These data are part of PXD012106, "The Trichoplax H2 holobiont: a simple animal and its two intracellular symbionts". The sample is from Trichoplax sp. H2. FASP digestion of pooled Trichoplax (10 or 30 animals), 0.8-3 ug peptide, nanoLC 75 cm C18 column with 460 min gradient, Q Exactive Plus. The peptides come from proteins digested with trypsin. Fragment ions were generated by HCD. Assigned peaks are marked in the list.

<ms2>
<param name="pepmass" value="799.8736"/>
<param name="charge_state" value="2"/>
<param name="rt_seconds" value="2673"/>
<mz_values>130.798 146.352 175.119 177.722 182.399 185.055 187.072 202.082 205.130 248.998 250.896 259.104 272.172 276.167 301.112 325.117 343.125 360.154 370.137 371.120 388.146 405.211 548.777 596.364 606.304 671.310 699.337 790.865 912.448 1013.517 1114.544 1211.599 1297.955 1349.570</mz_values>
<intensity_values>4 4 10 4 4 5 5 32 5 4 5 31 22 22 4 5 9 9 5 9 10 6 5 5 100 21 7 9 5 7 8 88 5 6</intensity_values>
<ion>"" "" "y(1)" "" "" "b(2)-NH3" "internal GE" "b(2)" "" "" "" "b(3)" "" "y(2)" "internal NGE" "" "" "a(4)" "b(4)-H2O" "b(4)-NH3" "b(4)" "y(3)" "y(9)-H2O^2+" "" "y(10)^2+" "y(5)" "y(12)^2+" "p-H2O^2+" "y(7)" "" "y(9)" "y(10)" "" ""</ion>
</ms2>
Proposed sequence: SNGEPTTIQHEETR
Probability correct: 99%
Modifications: none
Formula: C64H103N21O27
Precursor error: -0.4 ppm
Matched intensity: 81%
Bond coverage: 9 of 13
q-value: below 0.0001